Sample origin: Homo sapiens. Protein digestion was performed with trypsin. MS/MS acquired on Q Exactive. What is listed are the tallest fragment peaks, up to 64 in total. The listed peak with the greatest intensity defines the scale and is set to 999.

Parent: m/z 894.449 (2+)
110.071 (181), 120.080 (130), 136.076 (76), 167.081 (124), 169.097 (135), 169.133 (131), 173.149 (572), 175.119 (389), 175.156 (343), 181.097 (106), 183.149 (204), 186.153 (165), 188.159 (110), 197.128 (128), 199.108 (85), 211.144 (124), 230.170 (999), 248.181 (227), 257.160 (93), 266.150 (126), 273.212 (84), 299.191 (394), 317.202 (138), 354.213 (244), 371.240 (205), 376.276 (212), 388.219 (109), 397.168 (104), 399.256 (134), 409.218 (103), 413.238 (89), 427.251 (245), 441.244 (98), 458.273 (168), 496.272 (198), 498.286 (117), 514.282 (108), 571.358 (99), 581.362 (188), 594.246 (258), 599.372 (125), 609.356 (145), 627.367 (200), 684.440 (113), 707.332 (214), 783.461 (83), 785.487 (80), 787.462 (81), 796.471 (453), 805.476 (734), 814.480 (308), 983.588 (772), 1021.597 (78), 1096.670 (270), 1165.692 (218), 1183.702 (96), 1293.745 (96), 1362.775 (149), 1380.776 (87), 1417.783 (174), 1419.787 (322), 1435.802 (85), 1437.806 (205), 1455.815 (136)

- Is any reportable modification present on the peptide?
  The answer is yes: a TMT 6/10/11-plex tag on the N-terminus, phosphorylation on S1 and phosphorylation on S3.

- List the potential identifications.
  [+229.1629]-S[+79.9663]QS[+79.9663]LPTTLLSPVR
Posterior probability: 98%

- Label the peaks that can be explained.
  230.17 → whole tag
983.59 → y9
175.12 → y1
1096.67 → y10
594.25 → b3-H3PO4
427.25 → b2-H3PO4
354.21 → y3-NH3
1165.69 → y11-H3PO4
707.33 → b4-H3PO4
371.24 → y3
458.27 → y4
684.44 → y6
397.17 → b1
571.36 → y5
441.24 → y4-NH3
1293.75 → y12-H3PO4
257.16 → y2-NH3
413.24 → LPTT internal
785.49 → y7

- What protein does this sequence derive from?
  Protein ITPRID2 (ITPRID2, P28290), residues 737 to 749.

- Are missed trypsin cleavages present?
  No.